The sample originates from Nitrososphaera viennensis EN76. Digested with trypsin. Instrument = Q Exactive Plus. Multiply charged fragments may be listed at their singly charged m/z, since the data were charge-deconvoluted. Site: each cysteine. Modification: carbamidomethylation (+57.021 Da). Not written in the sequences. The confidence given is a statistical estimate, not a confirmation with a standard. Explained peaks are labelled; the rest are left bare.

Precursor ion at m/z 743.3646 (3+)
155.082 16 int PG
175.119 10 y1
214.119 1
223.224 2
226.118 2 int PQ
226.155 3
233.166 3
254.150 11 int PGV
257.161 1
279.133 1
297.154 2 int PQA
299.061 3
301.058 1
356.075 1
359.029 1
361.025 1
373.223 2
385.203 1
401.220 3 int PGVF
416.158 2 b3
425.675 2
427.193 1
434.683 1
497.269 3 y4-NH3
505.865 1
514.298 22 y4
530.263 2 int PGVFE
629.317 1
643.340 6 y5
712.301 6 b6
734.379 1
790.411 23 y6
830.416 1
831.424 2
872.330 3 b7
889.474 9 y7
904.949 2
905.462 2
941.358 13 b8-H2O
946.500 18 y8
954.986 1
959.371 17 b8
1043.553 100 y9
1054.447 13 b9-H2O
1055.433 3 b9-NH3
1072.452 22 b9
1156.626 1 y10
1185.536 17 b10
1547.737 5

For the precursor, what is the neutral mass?
It is 2227.072 Da, since (m/z − 1.00728) × 3 gives that value.

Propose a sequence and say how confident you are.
{"DYHPQACSIIPGVFEPIER": "secure, 99%"}

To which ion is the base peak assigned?
m/z 1043.553 is due to y9, that is, the last 9 residues (PGVFEPIER), charge 1+.